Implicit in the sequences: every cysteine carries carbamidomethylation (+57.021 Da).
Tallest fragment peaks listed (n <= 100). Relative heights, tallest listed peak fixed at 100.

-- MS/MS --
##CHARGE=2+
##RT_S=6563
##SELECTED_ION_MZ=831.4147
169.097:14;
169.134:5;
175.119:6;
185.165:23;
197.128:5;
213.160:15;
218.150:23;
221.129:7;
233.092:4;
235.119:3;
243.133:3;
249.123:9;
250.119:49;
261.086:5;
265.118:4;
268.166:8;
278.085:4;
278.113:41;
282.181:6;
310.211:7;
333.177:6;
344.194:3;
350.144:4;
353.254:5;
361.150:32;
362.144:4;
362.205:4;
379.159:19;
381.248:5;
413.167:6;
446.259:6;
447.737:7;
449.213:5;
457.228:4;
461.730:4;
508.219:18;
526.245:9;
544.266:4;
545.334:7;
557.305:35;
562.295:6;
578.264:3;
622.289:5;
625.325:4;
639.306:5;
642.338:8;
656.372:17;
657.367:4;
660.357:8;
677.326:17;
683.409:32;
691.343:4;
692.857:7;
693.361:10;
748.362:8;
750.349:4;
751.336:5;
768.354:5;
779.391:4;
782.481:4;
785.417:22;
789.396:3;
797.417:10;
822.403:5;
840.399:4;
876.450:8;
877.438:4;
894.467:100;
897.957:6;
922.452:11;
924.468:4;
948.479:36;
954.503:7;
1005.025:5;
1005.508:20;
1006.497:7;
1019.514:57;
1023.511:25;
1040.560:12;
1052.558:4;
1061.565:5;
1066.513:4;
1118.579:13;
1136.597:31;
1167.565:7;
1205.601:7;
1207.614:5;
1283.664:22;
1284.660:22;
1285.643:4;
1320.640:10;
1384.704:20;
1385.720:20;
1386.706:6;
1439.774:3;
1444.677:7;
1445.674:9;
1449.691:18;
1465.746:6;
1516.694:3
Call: NYTFLEPHDVLDAK
Match probability: 99%
Modifications: none; Elemental formula: C76H112N18O24; Calculated monoisotopic mass: 1660.8097 Da; Precursor mass error: +3.1 ppm; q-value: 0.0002; Protein match: 3-phosphoshikimate 1-carboxyvinyltransferase (aroA, O67494); Measured neutral mass: 1660.815 Da
Fragment assignments:
218.150	y_2
221.129	internal TF-CO
235.119	internal PH
243.133	internal LE
249.123	internal TF
250.119	a_2
261.086	b_2-NH3
265.118	internal YT
278.113	b_2
333.177	y_3
350.144	internal PHD
361.150	b_3-H2O
362.205	internal TFL
379.159	b_3
446.259	y_4
447.737	y_8++
449.213	internal PHDV
508.219	b_4-H2O
545.334	y_5
562.295	internal PHDVL
622.289	b_5-NH3
639.306	b_5
642.338	y_11++
660.357	y_6
677.326	internal PHDVLD
692.857	y_12++
693.361	y_12++ isotope
750.349	b_6-H2O
751.336	b_6-NH3
768.354	b_6
797.417	y_7
822.403	precursor-H2O++
876.450	y_8-H2O
877.438	y_8-NH3
894.467	y_8
1005.508	y_9-H2O
1006.497	y_9-NH3
1023.511	y_9
1118.579	y_10-H2O
1136.597	y_10
1283.664	y_11
1284.660	y_11 isotope
1384.704	y_12
1444.677	b_12
1445.674	b_12 isotope
Apparently also in the isolation window: LVEDSVAYEVPLGDR, charge 2, m/z 831.42; its peaks: y_1 175.119, b_2 213.160, b_4 457.228, b_5 544.266, y_5 557.305, y_6 656.372, y_7 785.417, y_8 948.479, y_9 1019.514, y_12 1320.640, y_13 1449.691

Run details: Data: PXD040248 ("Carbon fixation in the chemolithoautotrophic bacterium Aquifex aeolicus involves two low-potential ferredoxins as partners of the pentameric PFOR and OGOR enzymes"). In terms of species, the sample is from Aquifex aeolicus. The sample: strain: VF5; material: cells; medium: SME mineral medium with H2/CO2 and thiosulfate; time: late exponential phase; extract: soluble fraction. The protease used was trypsin. Recorded with HCD fragmentation (instrument: Q Exactive).